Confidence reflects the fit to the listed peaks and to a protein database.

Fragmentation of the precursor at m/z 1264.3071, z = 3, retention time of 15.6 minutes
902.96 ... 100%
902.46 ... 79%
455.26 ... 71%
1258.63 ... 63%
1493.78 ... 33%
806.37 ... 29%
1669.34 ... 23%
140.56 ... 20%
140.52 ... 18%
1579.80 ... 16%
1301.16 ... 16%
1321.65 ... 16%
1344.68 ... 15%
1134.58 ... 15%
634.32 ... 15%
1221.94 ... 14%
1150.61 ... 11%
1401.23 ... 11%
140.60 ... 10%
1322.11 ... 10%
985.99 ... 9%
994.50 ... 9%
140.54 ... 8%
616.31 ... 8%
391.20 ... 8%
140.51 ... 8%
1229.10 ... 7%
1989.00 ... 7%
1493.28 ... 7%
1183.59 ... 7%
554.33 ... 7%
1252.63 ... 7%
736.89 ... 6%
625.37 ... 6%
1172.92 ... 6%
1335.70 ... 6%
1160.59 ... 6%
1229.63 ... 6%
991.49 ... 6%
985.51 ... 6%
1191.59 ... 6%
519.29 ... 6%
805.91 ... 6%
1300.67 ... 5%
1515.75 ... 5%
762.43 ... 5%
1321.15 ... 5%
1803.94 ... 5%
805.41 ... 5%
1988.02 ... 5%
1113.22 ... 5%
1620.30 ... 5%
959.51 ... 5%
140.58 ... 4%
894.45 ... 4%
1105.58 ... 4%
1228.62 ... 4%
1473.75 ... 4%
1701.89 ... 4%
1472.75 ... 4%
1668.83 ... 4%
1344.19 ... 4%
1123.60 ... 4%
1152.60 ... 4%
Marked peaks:
902.96  y18++ isotope
902.46  y18++
455.26  y5
1258.63  precursor-NH3+++
806.37  b7
634.32  b5
1150.61  y12
985.99  b18-NH3++
994.50  b18++
616.31  b5-H2O
391.20  b3
1493.28  y29++
554.33  y6
736.89  y15++
625.37  y7
1335.70  y14
991.49  b9
985.51  b18-H2O++
1191.59  b11
519.29  b4
805.91  y16++ isotope
1300.67  y25++
762.43  y8
1321.15  b24++
1803.94  y18
805.41  y16++
1988.02  b18
894.45  b16++
1228.62  b22++
1473.75  y15 isotope
1472.75  y15
1668.83  b31++
1344.19  y26++
Ranking:
1) KFDKDGDGKLSPEELQSIPPHHGQPGPHHAVPGGPK, 0.90
Mods: none
Molecular formula: C168H256N50O51
Calculated mass: 3789.8976 Da
Matched intensity: 62%
Bonds covered: 17 of 35
Source protein: EF-hand domain-containing protein (CXT95_04280, A0AAX0WLT7)
Location: 209-244
Protein's organism: Akkermansia muciniphila
Order taken from the database: K1-D3, G6-D7, G8-K9, P12-Q16, S17-I18, G23-Q24, P25-H28, P32-K36

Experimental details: This one is from Akkermansia muciniphila ATCC BAA-835. Experimental condition: strain: MucT (ATCC BAA-835); material: cells; medium: basal medium; treatment: vehicle control; time: 21 h. The peptides result from digestion with trypsin. Run on Orbitrap Exploris 480, fragmented with HCD.